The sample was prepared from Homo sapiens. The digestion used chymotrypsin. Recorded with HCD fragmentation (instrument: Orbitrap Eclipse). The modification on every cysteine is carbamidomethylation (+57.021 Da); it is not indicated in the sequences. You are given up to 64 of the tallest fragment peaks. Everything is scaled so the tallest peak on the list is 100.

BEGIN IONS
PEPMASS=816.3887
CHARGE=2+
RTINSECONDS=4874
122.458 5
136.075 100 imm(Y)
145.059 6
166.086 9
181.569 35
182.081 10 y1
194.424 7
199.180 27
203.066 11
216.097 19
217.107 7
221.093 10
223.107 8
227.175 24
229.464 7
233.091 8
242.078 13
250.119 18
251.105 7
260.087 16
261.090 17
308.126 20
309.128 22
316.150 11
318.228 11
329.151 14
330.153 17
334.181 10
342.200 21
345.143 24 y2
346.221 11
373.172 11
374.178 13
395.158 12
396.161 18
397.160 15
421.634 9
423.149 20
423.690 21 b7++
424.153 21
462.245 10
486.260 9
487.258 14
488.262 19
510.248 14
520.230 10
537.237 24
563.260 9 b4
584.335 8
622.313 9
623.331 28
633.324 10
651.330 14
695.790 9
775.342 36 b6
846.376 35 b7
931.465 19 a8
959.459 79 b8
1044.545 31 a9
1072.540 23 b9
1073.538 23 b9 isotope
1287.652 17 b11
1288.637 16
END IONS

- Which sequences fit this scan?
  QRDYPDALITNYY [confident]

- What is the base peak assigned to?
  The signal at m/z 136.075 corresponds to imm(Y), namely the immonium ion of tyrosine.

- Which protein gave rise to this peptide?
  Mitochondrial inner membrane protein Mpv17 (MPV17, P39210), residues 124 to 136.

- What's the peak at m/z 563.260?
  Assignment for m/z 563.260: b4, i.e. the first 4 residues (QRDY), charge 1+.

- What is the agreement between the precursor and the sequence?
  The theoretical m/z is 816.3886, which gives an error of +0.1 ppm.